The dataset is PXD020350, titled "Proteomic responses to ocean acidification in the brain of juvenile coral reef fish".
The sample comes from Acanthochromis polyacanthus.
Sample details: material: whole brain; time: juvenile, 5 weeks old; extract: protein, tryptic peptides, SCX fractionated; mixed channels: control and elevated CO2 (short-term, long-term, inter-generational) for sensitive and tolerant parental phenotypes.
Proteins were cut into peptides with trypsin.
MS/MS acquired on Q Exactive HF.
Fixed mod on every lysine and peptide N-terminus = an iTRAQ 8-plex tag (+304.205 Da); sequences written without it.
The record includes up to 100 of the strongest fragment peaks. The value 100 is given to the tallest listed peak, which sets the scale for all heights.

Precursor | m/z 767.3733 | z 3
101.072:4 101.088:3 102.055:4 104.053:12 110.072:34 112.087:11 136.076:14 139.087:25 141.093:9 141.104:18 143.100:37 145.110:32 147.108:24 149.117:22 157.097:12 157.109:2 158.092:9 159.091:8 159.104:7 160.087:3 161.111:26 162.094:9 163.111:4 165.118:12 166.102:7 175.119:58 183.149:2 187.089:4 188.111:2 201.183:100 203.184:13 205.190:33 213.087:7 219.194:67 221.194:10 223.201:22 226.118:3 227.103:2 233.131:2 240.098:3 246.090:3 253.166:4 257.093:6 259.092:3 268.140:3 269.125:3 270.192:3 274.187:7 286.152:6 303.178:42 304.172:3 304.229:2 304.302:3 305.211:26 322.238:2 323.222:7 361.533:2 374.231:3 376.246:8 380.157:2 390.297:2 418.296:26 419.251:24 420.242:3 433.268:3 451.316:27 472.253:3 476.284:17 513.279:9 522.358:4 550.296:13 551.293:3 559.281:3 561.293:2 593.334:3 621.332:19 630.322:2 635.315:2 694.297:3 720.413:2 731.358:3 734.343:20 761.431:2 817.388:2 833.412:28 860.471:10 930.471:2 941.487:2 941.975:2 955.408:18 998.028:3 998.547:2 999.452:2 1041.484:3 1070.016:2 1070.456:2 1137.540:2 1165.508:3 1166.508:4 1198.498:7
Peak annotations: 101.07 is imm Q, 102.06 is imm E, 104.05 is imm M, 112.09 is imm R-17, 157.11 is y1-18, 158.09 is y1-17, 175.12 is y1, 286.15 is y2-17, 303.18 is y2, 305.21 is tag ion, 419.25 is b1, 513.28 is internal-DLRQ, 550.30 is b2, 593.33 is a3, 621.33 is b3, 694.30 is y5, 734.34 is y11(2+), 833.41 is b5, 955.41 is y7, 999.45 is b14(2+), 1198.50 is y9
Top candidate: NMAPDLRQDFNMMEQR
Confidence: probable
Elemental formula: C88[13C]7H154N29[15N]O30S3
Explained intensity: 29%
Backbone bonds with an ion: 9 of 15
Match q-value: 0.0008
Order taken from the database: P4-D5, L6-R7, Q8-D9, F10-N11, M12-E14